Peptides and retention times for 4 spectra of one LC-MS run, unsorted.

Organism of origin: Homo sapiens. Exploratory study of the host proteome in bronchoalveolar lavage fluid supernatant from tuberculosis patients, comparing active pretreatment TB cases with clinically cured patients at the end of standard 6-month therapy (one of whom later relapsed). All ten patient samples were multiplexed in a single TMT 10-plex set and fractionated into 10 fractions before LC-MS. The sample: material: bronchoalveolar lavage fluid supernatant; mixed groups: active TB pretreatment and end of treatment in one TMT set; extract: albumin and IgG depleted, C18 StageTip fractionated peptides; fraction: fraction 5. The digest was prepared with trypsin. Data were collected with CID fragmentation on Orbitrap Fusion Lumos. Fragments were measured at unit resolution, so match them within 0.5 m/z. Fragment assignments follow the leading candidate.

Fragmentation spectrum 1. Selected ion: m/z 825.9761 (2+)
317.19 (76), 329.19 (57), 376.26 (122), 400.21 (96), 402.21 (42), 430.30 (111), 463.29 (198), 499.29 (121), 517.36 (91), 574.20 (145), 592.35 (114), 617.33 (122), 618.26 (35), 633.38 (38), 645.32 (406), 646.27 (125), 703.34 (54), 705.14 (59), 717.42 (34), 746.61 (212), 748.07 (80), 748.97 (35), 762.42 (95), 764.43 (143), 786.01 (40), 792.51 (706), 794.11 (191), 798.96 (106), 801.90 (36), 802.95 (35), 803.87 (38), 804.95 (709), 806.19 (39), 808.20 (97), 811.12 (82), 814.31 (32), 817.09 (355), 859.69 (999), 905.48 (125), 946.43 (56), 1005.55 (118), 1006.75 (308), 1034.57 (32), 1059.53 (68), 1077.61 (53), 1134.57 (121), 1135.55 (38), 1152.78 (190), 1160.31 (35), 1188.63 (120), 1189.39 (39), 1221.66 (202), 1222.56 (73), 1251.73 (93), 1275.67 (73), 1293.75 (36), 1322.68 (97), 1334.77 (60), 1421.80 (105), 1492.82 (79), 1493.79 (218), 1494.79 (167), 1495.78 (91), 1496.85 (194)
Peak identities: 376.26 -> y1+ +K(tmt), 463.29 -> y2+ +S, 592.35 -> y3+ +E, 762.42 -> y5+ +GI, 859.69 -> y6+ +P, 1006.75 -> y7+ +F, 1077.61 -> y8+ +A, 1134.57 -> y9+ +G, 1221.66 -> y10+ +S, 1334.77 -> y11+ +I, 317.19 -> b1+ +(tmt)-S, 430.30 -> b2+ +I, 517.36 -> b3+ +S, 574.20 -> b4+ +G, 645.32 -> b5+ +A, 792.51 -> b6+ +F, 946.43 -> b8+ +PG, 1188.63 -> b10+ +IE, 1275.67 -> b11+ +S, 499.29 -> b3-H2O+, 402.21 -> a2+, 617.33 -> a5+, 764.43 -> a6+, 817.09 -> prec-H2O++, 646.27 -> b5+ isotope, 1135.55 -> y9+ isotope, 1222.56 -> y10+ isotope
Match: (tmt)-SISGAFPGIESK(tmt) (confidence 0.99)
RT: 74.9 min

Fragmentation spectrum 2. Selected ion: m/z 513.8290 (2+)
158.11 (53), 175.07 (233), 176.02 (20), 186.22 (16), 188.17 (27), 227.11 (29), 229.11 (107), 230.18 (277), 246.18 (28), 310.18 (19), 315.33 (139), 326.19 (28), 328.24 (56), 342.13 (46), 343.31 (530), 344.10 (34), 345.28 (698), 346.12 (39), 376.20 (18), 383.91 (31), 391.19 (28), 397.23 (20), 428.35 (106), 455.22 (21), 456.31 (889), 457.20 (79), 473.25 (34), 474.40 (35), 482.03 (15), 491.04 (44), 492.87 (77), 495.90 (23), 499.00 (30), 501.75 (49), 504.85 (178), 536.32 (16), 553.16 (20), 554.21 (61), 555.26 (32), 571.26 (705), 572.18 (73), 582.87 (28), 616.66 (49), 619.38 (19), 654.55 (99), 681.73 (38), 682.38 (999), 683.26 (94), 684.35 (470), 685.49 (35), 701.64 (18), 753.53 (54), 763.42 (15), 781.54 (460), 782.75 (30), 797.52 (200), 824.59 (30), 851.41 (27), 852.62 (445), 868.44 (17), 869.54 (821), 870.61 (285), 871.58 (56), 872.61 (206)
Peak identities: 175.07 -> y1+ +R, 246.18 -> y2+ +A, 345.28 -> y3+ +V, 571.26 -> y5+ +PE, 684.35 -> y6+ +I, 343.31 -> b1+ +(tmt)-L, 456.31 -> b2+ +I, 682.38 -> b4+ +PE, 781.54 -> b5+ +V, 852.62 -> b6+ +A, 158.11 -> y1-NH3+, 229.11 -> y2-NH3+, 328.24 -> y3-NH3+, 554.21 -> y5-NH3+, 763.42 -> b5-H2O+, 315.33 -> a1+, 428.35 -> a2+, 753.53 -> a5+, 504.85 -> prec-H2O++, 572.18 -> y5+ isotope, 683.26 -> b4+ isotope, 685.49 -> y6+ isotope
Match: (tmt)-LIPEVAR (confidence 0.99)
RT: 64.0 min

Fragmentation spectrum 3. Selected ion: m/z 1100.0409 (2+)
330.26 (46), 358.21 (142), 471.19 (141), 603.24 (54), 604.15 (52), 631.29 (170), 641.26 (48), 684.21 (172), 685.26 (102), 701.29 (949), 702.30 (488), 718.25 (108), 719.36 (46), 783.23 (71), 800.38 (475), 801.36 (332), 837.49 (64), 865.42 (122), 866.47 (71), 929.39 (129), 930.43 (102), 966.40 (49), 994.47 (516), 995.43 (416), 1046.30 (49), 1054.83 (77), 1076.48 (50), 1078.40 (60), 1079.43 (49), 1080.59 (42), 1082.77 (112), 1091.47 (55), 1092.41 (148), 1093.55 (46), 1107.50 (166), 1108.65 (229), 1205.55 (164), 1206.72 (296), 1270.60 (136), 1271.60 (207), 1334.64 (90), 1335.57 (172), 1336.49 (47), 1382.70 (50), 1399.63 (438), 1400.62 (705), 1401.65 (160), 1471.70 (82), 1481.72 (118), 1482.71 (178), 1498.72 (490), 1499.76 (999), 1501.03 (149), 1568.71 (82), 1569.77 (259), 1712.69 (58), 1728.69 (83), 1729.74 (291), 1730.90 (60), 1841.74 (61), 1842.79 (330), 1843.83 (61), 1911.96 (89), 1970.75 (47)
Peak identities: 701.29 -> y5+, 800.38 -> y6+ +V, 929.39 -> y7+ +E, 1092.41 -> y8+ +Y, 1205.55 -> y9+ +I, 1334.64 -> y10+ +E, 1568.71 -> y12+ +SF, 1728.69 -> y13+ +C(cam), 1841.74 -> y14+ +L, 358.21 -> b1+ +(tmt)-Q, 471.19 -> b2+ +L, 631.29 -> b3+ +C(cam), 718.25 -> b4+ +S, 865.42 -> b5+ +F, 994.47 -> b6+ +E, 1107.50 -> b7+ +I, 1270.60 -> b8+ +Y, 1399.63 -> b9+ +E, 1498.72 -> b10+ +V, 684.21 -> y5-NH3+, 783.23 -> y6-NH3+, 1382.70 -> b9-NH3+, 330.26 -> a1+, 837.49 -> a5+, 966.40 -> a6+, 1481.72 -> y11+ or b10-NH3+, 702.30 -> y5+ isotope, 719.36 -> b4+ isotope, 866.47 -> b5+ isotope, 995.43 -> b6+ isotope, 1093.55 -> y8+ isotope
Match: (tmt)-QLC(cam)SFEIYEVPWENR (confidence 0.99)
RT: 96.0 min

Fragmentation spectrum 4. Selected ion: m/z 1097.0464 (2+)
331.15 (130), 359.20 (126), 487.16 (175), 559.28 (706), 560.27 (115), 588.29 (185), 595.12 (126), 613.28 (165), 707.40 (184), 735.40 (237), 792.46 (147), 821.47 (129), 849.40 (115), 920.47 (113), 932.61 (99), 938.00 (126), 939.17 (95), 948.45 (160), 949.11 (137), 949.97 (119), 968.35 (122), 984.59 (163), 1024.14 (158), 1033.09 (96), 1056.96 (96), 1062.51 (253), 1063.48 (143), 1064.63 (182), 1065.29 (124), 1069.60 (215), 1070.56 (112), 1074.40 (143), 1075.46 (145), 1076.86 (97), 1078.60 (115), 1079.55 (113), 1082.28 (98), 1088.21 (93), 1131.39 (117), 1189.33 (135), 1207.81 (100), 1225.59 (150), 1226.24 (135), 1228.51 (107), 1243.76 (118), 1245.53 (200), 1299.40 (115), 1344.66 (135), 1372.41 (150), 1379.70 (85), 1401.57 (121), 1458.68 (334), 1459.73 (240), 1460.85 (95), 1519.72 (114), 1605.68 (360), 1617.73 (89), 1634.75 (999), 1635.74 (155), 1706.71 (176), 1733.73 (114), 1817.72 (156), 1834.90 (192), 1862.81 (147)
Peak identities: 559.28 -> y5+, 821.47 -> y7+ +FD, 968.35 -> y8+ +F, 1131.39 -> y9+ +Y, 1245.53 -> y10+ +N, 1344.66 -> y11+ +V, 1401.57 -> y12+ +G, 1458.68 -> y13+ +G, 1605.68 -> y14+ +F, 1706.71 -> y15+ +T, 1834.90 -> y16+ +Q, 359.20 -> b1+ +(tmt)-E, 487.16 -> b2+ +Q, 588.29 -> b3+ +T, 735.40 -> b4+ +F, 792.46 -> b5+ +G, 849.40 -> b6+ +G, 948.45 -> b7+ +V, 1062.51 -> b8+ +N, 1225.59 -> b9+ +Y, 1519.72 -> b11+ +FF, 1634.75 -> b12+ +D, 1733.73 -> b13+ +V, 1862.81 -> b14+ +E, 1228.51 -> y10-NH3+, 1617.73 -> b12-NH3+, 707.40 -> a4+, 920.47 -> a7+, 331.15 -> y3+ or a1+, 1088.21 -> prec-H2O++, 1063.48 -> b8+ isotope, 1459.73 -> y13+ isotope, 1635.74 -> b12+ isotope
Match: (tmt)-EQTFGGVNYFFDVEVGR (confidence 0.99)
RT: 99.8 min